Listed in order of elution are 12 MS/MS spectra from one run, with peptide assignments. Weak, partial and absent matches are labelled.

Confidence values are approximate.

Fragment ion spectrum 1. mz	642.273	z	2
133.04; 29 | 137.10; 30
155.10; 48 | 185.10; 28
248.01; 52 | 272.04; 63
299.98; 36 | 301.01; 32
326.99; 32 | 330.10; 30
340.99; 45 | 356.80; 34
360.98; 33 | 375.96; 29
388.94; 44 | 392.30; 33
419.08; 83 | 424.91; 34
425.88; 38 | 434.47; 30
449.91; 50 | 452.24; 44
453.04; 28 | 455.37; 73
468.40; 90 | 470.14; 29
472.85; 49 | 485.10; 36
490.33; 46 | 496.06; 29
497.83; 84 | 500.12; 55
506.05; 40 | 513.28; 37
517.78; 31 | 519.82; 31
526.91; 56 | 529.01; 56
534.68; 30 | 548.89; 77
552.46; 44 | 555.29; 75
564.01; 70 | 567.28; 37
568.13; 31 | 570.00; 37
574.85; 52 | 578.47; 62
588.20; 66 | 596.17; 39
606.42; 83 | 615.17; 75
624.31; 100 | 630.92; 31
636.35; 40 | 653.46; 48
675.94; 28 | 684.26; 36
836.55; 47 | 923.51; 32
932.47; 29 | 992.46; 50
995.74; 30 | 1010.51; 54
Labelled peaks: {"y1": 185.10, "y2": 272.04, "b3": 360.98, "y8": 836.55, "y9": 923.51, "y10": 1010.51}
Candidate: LC(+57.02)SSSSSDTSSR(+10.01) - possible

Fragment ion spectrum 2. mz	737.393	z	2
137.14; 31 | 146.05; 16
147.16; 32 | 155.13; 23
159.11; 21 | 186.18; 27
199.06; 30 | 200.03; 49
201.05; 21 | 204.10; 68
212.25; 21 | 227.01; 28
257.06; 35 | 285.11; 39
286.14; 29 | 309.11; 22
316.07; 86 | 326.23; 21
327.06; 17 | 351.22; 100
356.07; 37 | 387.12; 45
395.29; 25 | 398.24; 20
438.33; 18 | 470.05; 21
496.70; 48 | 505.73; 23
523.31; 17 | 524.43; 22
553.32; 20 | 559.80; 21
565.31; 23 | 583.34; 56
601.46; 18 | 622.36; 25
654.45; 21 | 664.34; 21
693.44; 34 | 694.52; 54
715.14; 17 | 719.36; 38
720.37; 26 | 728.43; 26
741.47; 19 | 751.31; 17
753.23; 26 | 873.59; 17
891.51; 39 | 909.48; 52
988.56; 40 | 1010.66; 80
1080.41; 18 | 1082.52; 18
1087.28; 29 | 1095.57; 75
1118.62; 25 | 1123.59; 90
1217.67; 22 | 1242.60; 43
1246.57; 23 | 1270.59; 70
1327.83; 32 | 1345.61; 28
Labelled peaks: {"y1": 147.16, "y2-H2O": 186.18, "y2": 204.10, "b2": 257.06, "y3": 351.22, "b3": 356.07, "b10(2+)": 505.73, "y10(2+)": 524.43, "y11(2+)": 559.80, "y5 or b5-H2O": 565.31, "b5": 583.34, "b13(2+) or y13-H2O(2+)": 664.34, "b7-H2O": 719.36, "precursor-H2O(2+)": 728.43, "y9": 891.51, "b9": 909.48, "b10": 1010.66, "y11": 1118.62, "b11": 1123.59, "y12": 1217.67, "b12": 1270.59, "b13": 1327.83, "y13": 1345.61}
Candidate: (+57.02)-AQVARPGGDTIFGK - probable
Modifications: carbamidomethylation on the N-terminus | Backbone bonds with an ion: 10 of 13 | Organism: Homo sapiens | Residues the ladder does not order: P6-D9

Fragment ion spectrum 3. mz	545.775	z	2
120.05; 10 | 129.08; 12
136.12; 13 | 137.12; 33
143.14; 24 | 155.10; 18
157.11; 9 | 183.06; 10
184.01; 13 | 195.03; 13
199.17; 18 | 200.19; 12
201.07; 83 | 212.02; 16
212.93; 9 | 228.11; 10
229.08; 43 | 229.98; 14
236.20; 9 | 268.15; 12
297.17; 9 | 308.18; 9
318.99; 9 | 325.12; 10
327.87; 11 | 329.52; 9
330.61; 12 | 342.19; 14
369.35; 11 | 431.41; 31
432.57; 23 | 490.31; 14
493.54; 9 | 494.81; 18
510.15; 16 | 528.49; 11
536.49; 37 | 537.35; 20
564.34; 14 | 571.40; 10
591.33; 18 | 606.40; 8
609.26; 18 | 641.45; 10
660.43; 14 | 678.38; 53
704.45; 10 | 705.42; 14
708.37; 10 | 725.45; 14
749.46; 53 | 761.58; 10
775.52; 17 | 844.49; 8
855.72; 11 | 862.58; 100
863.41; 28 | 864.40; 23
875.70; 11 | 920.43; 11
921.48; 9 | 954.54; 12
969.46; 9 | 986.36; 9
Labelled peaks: {"imm. Y": 136.12, "y1-H2O": 137.12, "y1": 155.10, "a2": 201.07, "b2-NH3": 212.02, "b2": 229.08, "y2": 268.15, "b3-NH3": 325.12, "b3": 342.19, "y3": 431.41, "precursor-H2O(2+)": 536.49, "y4": 591.33, "b6 or y5-H2O": 660.43, "y5": 678.38, "y6": 749.46, "y7-H2O": 844.49, "y7": 862.58, "y7+i": 863.41}
Candidate: NNLASC(+57.02)YLK(+8.01) - confident
Modifications: carbamidomethylation on C6 and a heavy SILAC label on K9 | Backbone bonds with an ion: 7 of 8 | Residues the ladder does not order: none

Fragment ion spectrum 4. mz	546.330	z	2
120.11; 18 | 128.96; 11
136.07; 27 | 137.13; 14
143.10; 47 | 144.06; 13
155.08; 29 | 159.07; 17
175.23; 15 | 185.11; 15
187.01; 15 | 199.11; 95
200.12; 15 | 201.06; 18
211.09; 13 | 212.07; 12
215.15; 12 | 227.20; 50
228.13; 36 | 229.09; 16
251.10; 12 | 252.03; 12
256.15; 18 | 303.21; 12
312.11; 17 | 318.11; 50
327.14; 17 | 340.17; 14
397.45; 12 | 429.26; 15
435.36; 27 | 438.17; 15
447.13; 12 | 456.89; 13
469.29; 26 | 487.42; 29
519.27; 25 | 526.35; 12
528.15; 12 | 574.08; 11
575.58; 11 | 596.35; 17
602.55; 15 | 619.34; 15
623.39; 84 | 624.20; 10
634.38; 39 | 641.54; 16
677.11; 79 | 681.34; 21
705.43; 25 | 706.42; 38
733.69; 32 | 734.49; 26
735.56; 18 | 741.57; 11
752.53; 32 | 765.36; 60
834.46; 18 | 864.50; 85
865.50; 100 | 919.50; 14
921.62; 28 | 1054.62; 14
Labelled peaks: {"y1": 155.08, "a2": 199.11, "b2": 227.20, "b3": 340.17, "b4": 469.29, "y5": 526.35, "y6": 623.39, "y6+i": 624.20, "y7": 752.53, "y8": 865.50, "b9-H2O": 919.50}
Candidate: LILEPTQAAK(+8.01) - confident
Modifications: a heavy SILAC label on K10 | Backbone bonds with an ion: 5 of 9 | Organism: Homo sapiens | Residues the ladder does not order: T6-A9

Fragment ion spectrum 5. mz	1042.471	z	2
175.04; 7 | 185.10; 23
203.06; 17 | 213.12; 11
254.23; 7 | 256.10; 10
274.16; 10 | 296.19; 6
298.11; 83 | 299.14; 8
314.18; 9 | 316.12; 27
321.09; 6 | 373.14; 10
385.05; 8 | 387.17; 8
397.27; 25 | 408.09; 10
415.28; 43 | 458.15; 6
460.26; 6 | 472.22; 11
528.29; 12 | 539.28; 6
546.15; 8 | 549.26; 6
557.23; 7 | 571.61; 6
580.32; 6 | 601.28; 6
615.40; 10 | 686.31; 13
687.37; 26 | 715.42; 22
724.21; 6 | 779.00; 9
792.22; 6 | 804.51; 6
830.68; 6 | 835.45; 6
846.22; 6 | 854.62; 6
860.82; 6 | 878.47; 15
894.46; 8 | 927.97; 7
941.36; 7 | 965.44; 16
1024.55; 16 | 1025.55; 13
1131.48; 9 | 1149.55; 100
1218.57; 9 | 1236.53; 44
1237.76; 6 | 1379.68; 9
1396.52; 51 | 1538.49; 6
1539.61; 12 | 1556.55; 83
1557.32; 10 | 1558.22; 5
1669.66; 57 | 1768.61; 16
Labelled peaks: {"a2": 175.04, "b2-H2O": 185.10, "b2": 203.06, "y2": 256.10, "b3-H2O": 298.11, "b3": 316.12, "y3": 385.05, "a4": 387.17, "b4-H2O": 397.27, "b4": 415.28, "y4": 472.22, "b5": 528.29, "y5": 601.28, "y6": 715.42, "y13(2+)": 779.00, "y14(2+)": 835.45, "y7": 878.47, "y16(2+)": 941.36, "y8": 965.44, "y10-H2O": 1131.48, "y10": 1149.55, "y11-H2O": 1218.57, "y11": 1236.53, "y12": 1396.52, "y13-H2O": 1538.49, "y13-NH3": 1539.61, "y13": 1556.55, "y14": 1669.66, "y15": 1768.61}
Candidate: TTIVIC(+57.02)C(+57.02)SPSSYNESETK(+8.01) - confident
Modifications: carbamidomethylation on C6, carbamidomethylation on C7 and a heavy SILAC label on K18 | Backbone bonds with an ion: 14 of 17 | Organism: Homo sapiens | Residues the ladder does not order: P9-S10, T17-K18

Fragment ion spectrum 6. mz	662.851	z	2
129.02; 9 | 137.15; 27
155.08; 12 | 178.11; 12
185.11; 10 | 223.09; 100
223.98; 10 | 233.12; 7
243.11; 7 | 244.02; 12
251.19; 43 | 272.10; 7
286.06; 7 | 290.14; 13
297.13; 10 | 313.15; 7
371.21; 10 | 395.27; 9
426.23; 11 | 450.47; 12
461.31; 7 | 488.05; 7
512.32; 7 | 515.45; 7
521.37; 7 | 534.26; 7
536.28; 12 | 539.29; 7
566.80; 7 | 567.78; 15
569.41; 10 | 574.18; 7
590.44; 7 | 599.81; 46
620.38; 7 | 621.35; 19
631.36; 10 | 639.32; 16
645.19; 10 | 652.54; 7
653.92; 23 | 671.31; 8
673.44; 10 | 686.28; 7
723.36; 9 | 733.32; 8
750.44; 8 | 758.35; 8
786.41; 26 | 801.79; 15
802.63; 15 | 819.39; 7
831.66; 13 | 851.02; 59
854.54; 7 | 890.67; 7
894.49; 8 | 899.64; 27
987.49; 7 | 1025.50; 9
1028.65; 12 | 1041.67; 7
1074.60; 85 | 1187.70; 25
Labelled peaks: {"y1-H2O": 137.15, "y1": 155.08, "a2": 223.09, "b2-H2O": 233.12, "b2": 251.19, "y3": 297.13, "y4": 426.23, "b8(2+)": 450.47, "a5": 512.32, "y5-H2O": 521.37, "y5": 539.29, "b6-H2O": 621.35, "b6": 639.32, "precursor-H2O(2+)": 653.92, "y6": 686.28, "b7": 786.41, "y8-H2O": 854.54, "y9": 987.49, "b9": 1028.65, "y10": 1074.60, "y11": 1187.70}
Candidate: HISDSVFLEAAK(+8.01) - confident
Modifications: a heavy SILAC label on K12 | Backbone bonds with an ion: 8 of 11 | Organism: Homo sapiens | Residues the ladder does not order: D4-V6

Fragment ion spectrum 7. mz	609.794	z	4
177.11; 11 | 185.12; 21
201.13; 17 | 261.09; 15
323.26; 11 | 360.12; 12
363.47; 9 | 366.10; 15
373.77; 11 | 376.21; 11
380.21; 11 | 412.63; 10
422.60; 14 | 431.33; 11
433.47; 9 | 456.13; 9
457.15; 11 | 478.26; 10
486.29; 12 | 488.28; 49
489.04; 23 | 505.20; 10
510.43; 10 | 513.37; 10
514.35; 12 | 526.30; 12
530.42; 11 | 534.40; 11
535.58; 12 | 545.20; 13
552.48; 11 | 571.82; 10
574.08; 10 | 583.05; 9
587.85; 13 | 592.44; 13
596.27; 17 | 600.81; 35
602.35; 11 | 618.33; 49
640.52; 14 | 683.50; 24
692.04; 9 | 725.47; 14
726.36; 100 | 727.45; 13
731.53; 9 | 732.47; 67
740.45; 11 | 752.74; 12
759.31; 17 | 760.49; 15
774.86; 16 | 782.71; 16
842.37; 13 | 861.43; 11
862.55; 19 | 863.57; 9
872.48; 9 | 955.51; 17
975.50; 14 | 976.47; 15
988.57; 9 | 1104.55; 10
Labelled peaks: {"y1": 185.12, "b6(2+)": 380.21, "y9(2+)": 488.28, "b10-H2O(2+)": 592.44, "b5": 596.27, "b10(2+)": 600.81, "y11(2+)": 618.33, "y7": 726.36, "y7+i": 727.45, "b12(2+)": 731.53, "y13(2+)": 732.47, "b6": 759.31, "y8": 862.55, "y8+i": 863.57, "b7": 872.48, "y9": 975.50, "y10": 1104.55}
Candidate: IC(+57.02)ANHYITPMMELK(+8.01)PNAGSDR(+10.01) - confident
Modifications: carbamidomethylation on C2, a heavy SILAC label on K14 and a heavy SILAC label on R21 | Backbone bonds with an ion: 10 of 20 | Organism: Homo sapiens | Residues the ladder does not order: I1-H5, P9-M10, P15-D20

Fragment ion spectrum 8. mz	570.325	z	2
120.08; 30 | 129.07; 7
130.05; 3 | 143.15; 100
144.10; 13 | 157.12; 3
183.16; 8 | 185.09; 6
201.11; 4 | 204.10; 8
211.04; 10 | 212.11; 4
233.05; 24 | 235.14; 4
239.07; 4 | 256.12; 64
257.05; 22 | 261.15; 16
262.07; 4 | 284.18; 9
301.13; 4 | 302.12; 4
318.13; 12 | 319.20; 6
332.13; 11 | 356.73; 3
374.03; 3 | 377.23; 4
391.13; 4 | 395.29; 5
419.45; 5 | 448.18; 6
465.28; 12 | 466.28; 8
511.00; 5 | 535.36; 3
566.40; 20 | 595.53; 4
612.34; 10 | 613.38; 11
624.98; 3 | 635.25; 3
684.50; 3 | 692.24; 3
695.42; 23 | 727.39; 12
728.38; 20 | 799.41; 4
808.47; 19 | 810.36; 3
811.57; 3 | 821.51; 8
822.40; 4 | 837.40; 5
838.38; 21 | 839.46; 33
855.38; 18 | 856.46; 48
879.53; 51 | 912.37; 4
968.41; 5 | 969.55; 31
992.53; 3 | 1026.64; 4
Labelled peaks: {"y1": 185.09, "a2": 233.05, "b2": 261.15, "b3": 332.13, "y3-H2O": 377.23, "y3": 395.29, "y5": 566.40, "b6-H2O": 613.38, "y6": 695.42, "b7-H2O": 727.39, "b7-NH3": 728.38, "y7": 808.47, "y8": 879.53, "y9": 992.53}
Candidate: FLALEGNPLR(+10.01) - confident
Modifications: a heavy SILAC label on R10 | Backbone bonds with an ion: 7 of 9 | Organism: Homo sapiens | Residues the ladder does not order: G6-N7, P8-L9

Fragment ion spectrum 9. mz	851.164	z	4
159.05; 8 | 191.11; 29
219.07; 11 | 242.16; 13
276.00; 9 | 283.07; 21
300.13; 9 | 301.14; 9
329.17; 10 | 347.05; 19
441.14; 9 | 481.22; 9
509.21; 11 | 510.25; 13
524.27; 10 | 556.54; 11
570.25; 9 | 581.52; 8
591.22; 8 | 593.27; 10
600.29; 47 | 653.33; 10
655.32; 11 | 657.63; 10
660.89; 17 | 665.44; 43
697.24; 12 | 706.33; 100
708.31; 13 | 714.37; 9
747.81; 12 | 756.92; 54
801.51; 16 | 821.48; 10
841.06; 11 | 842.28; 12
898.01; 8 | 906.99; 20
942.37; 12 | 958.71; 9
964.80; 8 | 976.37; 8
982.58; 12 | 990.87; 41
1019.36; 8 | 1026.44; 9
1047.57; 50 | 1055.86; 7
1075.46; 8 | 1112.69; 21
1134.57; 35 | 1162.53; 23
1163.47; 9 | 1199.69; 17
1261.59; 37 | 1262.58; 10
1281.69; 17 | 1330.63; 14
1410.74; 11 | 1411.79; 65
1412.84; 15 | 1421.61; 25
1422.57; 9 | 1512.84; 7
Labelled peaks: {"imm. W": 159.05, "a2": 191.11, "b2": 219.07, "y2": 242.16, "b3-H2O": 329.17, "b3": 347.05, "y5": 481.22, "b4": 510.25, "b5-H2O": 591.22, "y12(2+)": 600.29, "y7": 665.44, "y14(2+)": 706.33, "y20(3+)": 714.37, "y15(2+)": 756.92, "y8": 801.51, "b7-H2O": 821.48, "y16-H2O(2+)": 841.06, "y17-H2O(2+)": 898.01, "y17(2+)": 906.99, "y18(2+)": 942.37, "b8": 976.37, "y19(2+)": 990.87, "y28(3+)": 1019.36, "y29-H2O(3+)": 1055.86, "y11": 1112.69, "a10": 1134.57, "b10": 1162.53, "b10+i": 1163.47, "y12": 1199.69, "b11": 1261.59, "b11+i": 1262.58, "y14": 1411.79, "y14+i": 1412.84, "b12": 1421.61, "b12+i": 1422.57, "y15": 1512.84}
Candidate: AFQYVETHGEVC(+57.02)PANWTPDSPTIK(+8.01)PSPAASK(+8.01) - confident
Modifications: carbamidomethylation on C12, a heavy SILAC label on K24 and a heavy SILAC label on K31 | Backbone bonds with an ion: 17 of 30 | Organism: Homo sapiens | Residues the ladder does not order: A1-F2, V5-H8, G9-E10, N15-W16, P18-D19, P21-I23, P25-S26, P27-A29, S30-K31

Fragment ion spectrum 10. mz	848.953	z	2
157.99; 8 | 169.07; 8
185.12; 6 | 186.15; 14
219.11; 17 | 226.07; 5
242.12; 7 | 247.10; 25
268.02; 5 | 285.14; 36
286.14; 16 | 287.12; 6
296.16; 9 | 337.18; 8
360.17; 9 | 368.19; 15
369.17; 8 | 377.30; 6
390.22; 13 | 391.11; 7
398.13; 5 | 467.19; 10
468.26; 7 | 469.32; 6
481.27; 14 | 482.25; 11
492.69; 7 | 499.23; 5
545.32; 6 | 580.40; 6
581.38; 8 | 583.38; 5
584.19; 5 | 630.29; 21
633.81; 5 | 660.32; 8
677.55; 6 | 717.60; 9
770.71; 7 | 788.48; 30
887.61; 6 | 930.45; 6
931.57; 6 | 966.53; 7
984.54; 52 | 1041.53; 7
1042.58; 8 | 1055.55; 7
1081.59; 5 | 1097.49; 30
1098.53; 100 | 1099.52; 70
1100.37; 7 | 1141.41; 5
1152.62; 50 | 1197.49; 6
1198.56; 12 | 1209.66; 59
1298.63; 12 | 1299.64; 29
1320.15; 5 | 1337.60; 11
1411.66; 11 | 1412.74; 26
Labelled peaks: {"y1": 185.12, "a2": 219.11, "b2": 247.10, "b3": 360.17, "y9(2+)": 492.69, "b5": 545.32, "y5": 630.29, "y13-H2O(2+)": 660.32, "y7": 788.48, "y9": 984.54, "y10": 1055.55, "y11": 1152.62, "y12": 1209.66, "y13": 1337.60}
Candidate: VFLQGPAPVGTPSFNR(+10.01) - confident
Modifications: a heavy SILAC label on R16 | Backbone bonds with an ion: 9 of 15 | Organism: Homo sapiens | Residues the ladder does not order: V1-F2, P8-V9, G10-T11, P12-N15

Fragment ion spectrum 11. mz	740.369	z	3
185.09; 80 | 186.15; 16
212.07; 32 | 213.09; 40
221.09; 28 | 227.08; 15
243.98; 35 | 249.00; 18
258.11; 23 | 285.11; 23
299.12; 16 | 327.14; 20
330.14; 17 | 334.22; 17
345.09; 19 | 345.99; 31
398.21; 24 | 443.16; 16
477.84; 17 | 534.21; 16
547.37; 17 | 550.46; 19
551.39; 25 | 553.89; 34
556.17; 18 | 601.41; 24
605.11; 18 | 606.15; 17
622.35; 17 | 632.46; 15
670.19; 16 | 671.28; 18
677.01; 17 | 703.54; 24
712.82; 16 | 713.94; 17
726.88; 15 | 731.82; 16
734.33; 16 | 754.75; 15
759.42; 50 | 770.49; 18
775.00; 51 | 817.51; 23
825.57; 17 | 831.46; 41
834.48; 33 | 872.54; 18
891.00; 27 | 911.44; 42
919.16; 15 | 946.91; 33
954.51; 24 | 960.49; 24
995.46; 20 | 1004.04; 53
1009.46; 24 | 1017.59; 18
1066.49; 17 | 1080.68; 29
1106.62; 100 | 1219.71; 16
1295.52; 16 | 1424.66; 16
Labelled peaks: {"b2-H2O": 185.09, "y2-NH3": 227.08, "y2": 243.98, "b3-H2O": 299.12, "y12(2+) or b12(2+)": 534.21, "y7 or b7": 671.28, "y18(2+) or b18(2+)": 775.00, "y9 or b9": 825.57, "b11": 1009.46, "b12 or y12": 1066.49}
Candidate: TTNLPGSPGSPGSPGSPGSPGSVPK - unlikely

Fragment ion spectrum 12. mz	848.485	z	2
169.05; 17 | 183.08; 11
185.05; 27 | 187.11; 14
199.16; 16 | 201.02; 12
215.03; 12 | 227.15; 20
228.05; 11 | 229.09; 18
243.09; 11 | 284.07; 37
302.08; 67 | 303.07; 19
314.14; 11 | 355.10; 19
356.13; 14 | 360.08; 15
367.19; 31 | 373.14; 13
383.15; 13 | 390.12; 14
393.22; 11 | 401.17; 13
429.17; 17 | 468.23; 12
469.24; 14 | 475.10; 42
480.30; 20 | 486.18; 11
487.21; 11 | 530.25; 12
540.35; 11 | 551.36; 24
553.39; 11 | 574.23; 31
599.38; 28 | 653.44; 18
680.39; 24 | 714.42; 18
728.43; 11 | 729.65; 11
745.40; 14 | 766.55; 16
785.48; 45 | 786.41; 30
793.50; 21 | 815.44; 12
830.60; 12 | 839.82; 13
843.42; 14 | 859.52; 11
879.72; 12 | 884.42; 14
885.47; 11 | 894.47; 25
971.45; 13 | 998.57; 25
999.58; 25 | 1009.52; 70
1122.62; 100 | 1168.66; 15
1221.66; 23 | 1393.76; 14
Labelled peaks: {"y1 or b2": 185.05, "b3": 314.14, "y4": 540.35, "b5": 574.23, "y5": 653.44, "y6": 766.55, "y9": 1122.62}
Candidate: ALEFLDQLLLQNIR(+10.01) - likely

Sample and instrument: Sample origin: Homo sapiens. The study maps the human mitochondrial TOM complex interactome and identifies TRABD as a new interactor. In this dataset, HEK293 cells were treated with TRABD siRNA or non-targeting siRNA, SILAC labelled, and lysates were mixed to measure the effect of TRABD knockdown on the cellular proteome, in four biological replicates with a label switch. Experimental condition: strain: HEK293 Flp-In T-REx; material: whole cell lysate; medium: SILAC DMEM high glucose with 10% dialyzed FBS; time: 72 h after siRNA transfection; silac mix: TRABD siRNA versus non-targeting siRNA. Protease used: trypsin. MS2 spectra: HCD, acquired on Orbitrap Ascend. Fragment m/z values are accurate only to about 0.5.